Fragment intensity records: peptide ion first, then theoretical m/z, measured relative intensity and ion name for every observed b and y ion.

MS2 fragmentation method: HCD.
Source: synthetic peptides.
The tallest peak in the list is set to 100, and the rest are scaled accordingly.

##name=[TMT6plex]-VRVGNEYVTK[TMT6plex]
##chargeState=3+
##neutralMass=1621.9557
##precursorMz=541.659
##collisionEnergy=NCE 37
243.174  7 <b2^2>
329.239  5 <b1>
370.231  2 <y4^2>
376.276  45 <y1>
378.240  7 <b5^2>
434.753  3 <y5^2>
442.761  59 <b6^2>
477.323  100 <y2>
524.293  37 <b7^2>
573.827  18 <b8^2>
576.392  48 <y3>
739.455  39 <y4>
755.473  4 <b5>
868.498  16 <y5>
884.515  16 <b6>
1039.562  3 <y7>
1047.578  9 <b7>
1138.631  4 <y8>
1146.647  8 <b8>
1247.695  4 <b9>
//

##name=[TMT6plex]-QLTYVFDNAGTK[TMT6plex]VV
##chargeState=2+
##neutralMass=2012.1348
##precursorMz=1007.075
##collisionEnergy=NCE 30
358.229  80 <b1>
471.313  59 <b2>
572.361  56 <b3>
574.413  22 <y3>
675.460  13 <y4>
732.482  31 <y5>
735.424  51 <b4>
803.519  17 <y6>
834.492  61 <b5>
899.001  90 <b12^2>
917.562  75 <y7>
948.535  100 <b13^2>
981.561  18 <b6>
1032.589  27 <y8>
1096.588  54 <b7>
1179.657  51 <y9>
1210.631  10 <b8>
1278.725  31 <y10>
1281.668  9 <b9>
1338.689  4 <b10>
1439.737  5 <b11>
1441.789  21 <y11>
1542.837  19 <y12>
1655.921  13 <y13>
//

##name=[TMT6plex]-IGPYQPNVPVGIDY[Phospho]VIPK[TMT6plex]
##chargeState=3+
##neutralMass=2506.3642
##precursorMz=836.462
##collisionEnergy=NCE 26
237.168  1 <y2^2>
343.254  2 <b1>
376.276  8 <y1>
400.276  1 <b2>
473.328  100 <y2>
586.413  20 <y3>
607.325  1 <y8^2>
660.392  3 <b4>
685.481  7 <y4>
705.386  50 <y10^2>
754.920  3 <y11^2>
788.450  35 <b5>
860.468  6 <y13^2>
928.511  4 <y5>
999.546  7 <b7>
1043.538  9 <y6>
1098.615  57 <b8>
1156.622  1 <y7>
1213.643  4 <y8>
1294.736  10 <b10>
1312.712  1 <y9>
1351.757  3 <b11>
1409.764  8 <y10>
1464.841  4 <b12>
//

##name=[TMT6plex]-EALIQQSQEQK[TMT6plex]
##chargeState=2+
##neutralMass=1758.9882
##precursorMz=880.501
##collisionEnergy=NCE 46
359.213  80 <b1>
376.276  18 <y1>
430.250  100 <b2>
504.334  11 <y2>
543.334  71 <b3>
633.377  5 <y3>
656.418  20 <b4>
761.435  2 <y4>
784.477  9 <b5>
848.468  4 <y5>
912.535  2 <b6>
976.526  1 <y6>
999.567  1 <b7>
//

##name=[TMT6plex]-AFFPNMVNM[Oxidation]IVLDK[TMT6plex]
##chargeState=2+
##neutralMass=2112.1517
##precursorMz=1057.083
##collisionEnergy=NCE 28
301.207  27 <b1>
376.276  98 <y1>
448.276  45 <b2>
491.303  19 <y2>
595.344  100 <b3>
604.387  25 <y3>
692.397  2 <b4>
703.455  16 <y4>
759.915  13 <y11^2>
806.440  6 <b5>
816.539  5 <y5>
833.449  5 <y12^2>
906.983  3 <y13^2>
937.480  9 <b6>
963.575  2 <y6>
1036.549  15 <b7>
1077.618  8 <y7>
1150.592  4 <b8>
1176.686  3 <y8>
1307.726  2 <y9>
1410.711  2 <b10>
1509.780  1 <b11>
1518.822  11 <y11>
1665.891  2 <y12>
1737.891  3 <b13>
//

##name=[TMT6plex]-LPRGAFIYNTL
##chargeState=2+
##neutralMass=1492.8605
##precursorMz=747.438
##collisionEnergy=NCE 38
132.102  14 <y1>
233.150  35 <y2>
343.254  44 <b1>
347.193  4 <y3>
362.737  5 <b5^2>
436.271  32 <b6^2>
492.813  43 <b7^2>
510.256  2 <y4>
574.345  56 <b8^2>
596.408  4 <b3>
631.366  100 <b9^2>
653.430  2 <b4>
681.890  19 <b10^2>
724.467  4 <b5>
871.535  14 <b6>
984.619  20 <b7>
1147.682  13 <b8>
1151.621  22 <y10>
1261.725  11 <b9>
//

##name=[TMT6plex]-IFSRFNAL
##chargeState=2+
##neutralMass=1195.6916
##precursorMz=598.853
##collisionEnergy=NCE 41
132.102  24 <y1>
203.139  15 <y2>
343.254  100 <b1>
367.232  37 <b4^2>
490.323  87 <b2>
497.787  24 <b6^2>
533.306  11 <b7^2>
577.355  54 <b3>
620.352  11 <y5>
707.383  22 <y6>
733.456  4 <b4>
854.452  89 <y7>
994.567  9 <b6>
//

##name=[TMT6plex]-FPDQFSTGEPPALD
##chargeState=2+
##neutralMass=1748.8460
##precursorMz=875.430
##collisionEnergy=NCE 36
247.129  8 <y2>
318.166  1 <y3>
377.239  27 <b1>
415.219  20 <y4>
474.291  2 <b2>
512.271  100 <y5>
589.318  29 <b3>
717.377  18 <b4>
864.445  13 <b5>
951.477  8 <b6>
1052.525  5 <b7>
1109.547  12 <b8>
1238.589  41 <b9>
//

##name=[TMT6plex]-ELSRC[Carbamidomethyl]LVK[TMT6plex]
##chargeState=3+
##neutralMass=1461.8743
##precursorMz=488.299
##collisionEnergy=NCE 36
238.176  3 <y2^2>
358.219  46 <b4^2>
359.213  25 <b1>
374.733  1 <y4^2>
376.276  100 <y1>
438.234  14 <b5^2>
452.784  4 <y5^2>
472.297  26 <b2>
475.344  92 <y2>
494.776  10 <b6^2>
496.300  6 <y6^2>
544.310  16 <b7^2>
552.842  37 <y7^2>
559.329  19 <b3>
588.428  35 <y3>
715.430  4 <b4>
748.459  33 <y4>
988.545  2 <b6>
1087.613  5 <b7>
//

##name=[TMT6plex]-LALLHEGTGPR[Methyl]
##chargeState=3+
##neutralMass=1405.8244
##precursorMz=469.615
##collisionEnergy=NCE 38
172.108  4 <y3^2>
189.135  7 <y1>
286.187  3 <y2>
343.209  5 <y3>
343.254  13 <b1>
384.193  17 <y7^2>
389.263  9 <b5^2>
414.291  58 <b2>
440.735  1 <y8^2>
444.257  6 <y4>
453.784  5 <b6^2>
482.295  2 <b7^2>
501.278  57 <y5>
527.375  100 <b3>
532.796  1 <y10^2>
561.329  1 <b9^2>
630.321  59 <y6>
640.460  68 <b4>
767.379  13 <y7>
880.464  2 <y8>
1064.585  1 <y10>
//

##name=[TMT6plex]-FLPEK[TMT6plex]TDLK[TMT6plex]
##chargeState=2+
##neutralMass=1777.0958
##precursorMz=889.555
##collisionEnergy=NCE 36
376.276  30 <y1>
377.239  100 <b1>
489.360  85 <y2>
490.323  76 <b2>
531.850  11 <y5^2>
537.342  2 <b5^2>
587.375  3 <b3>
596.371  2 <y6^2>
604.387  9 <y3>
644.897  53 <y7^2>
645.379  51 <b7^2>
701.440  25 <y8^2>
705.434  15 <y4>
716.418  12 <b4>
1062.692  16 <y5>
1073.676  10 <b5>
1174.724  5 <b6>
1191.735  8 <y6>
1288.788  92 <y7>
1289.751  100 <b7>
1401.872  16 <y8>
1402.835  17 <b8>
//